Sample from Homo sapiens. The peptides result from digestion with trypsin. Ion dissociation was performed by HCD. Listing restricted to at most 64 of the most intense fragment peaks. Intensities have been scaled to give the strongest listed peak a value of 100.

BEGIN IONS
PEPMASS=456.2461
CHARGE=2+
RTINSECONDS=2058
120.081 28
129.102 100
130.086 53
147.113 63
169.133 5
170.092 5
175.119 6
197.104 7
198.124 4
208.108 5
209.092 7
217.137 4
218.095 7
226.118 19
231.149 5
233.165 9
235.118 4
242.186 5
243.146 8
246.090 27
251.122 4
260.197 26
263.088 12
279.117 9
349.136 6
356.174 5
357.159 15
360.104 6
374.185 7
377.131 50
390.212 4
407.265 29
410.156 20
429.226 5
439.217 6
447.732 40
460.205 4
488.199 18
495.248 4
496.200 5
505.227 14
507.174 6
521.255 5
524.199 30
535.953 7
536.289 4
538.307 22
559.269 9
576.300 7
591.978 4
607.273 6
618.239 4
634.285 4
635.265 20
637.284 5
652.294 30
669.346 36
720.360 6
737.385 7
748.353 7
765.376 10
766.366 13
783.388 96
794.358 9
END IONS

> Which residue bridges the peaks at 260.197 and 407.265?
The match is phenylalanine (F): gap 147.068, residue mass 147.068.

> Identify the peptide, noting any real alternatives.
KNMMFIK (very high)

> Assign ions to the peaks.
immonium F 120.081 | y(1)-H2O+ 129.102 | y(1)-NH3+ 130.086 | y(1)+ 147.113 | NM-CO internal 218.095 | b(2)-NH3+ 226.118 | y(2)-H2O+ 242.186 | b(2)+ 243.146 | NM internal 246.090 | MF-CO internal 251.122 | y(2)+ 260.197 | MM internal 263.088 | MF internal 279.117 | b(3)-H2O+ 356.174 | b(3)-NH3+ 357.159 | b(3)+ 374.185 | NMM internal 377.131 | y(3)+ 407.265 | MMF internal 410.156 | prec-NH3++ 447.732 | b(4)-NH3+ 488.199 | b(4)+ 505.227 | NMMF internal 524.199 | y(4)+ 538.307 | b(5)-H2O+ 634.285 | b(5)-NH3+ 635.265 | b(5)+ 652.294 | y(5)+ 669.346 | a(6)+ 737.385 | b(6)-NH3+ 748.353 | b(6)+ 765.376 | y(6)-NH3+ 766.366 | y(6)+ 783.388

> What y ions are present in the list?
y1, y2, y3, y4, y5 and y6.

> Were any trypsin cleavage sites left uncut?
1, on the C-terminal side of K1.

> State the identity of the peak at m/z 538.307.
Ion: y(4)+. m/z: 538.307. Corresponds to the last 4 residues (MFIK), charge 1+.

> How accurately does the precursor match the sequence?
Calculated m/z 456.2457 implies an error of +0.9 ppm.